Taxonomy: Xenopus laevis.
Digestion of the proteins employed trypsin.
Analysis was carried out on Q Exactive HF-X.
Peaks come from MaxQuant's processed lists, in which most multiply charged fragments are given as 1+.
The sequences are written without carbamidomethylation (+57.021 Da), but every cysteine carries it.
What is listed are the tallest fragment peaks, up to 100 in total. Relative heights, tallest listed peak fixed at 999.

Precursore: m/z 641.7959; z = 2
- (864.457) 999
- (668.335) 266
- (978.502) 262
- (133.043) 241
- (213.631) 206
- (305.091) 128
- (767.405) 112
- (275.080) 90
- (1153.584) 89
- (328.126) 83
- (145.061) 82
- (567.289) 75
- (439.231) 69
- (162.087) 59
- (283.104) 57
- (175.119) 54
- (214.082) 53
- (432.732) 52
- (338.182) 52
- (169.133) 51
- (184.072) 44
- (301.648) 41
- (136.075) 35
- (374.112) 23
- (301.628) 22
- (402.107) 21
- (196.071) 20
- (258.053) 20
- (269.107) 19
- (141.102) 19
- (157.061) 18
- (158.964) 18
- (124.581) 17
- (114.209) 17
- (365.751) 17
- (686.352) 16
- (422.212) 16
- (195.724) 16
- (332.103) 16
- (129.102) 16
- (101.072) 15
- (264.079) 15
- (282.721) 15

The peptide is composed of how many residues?
It has 11 residues.

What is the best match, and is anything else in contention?
* SGCNPVTQTYR | 99%

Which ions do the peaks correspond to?
imm(Q): 101.072
imm(C(cam)): 133.043
imm(Y): 136.075
b2: 145.061
y1: 175.119
internal-CN: 275.080
b3: 305.091
internal-GCN: 332.103
y2: 338.182
b4-NH3: 402.107
y7^2: 432.732
y3: 439.231
y4: 567.289
y5: 668.335
y6: 767.405
y7: 864.457
y8: 978.502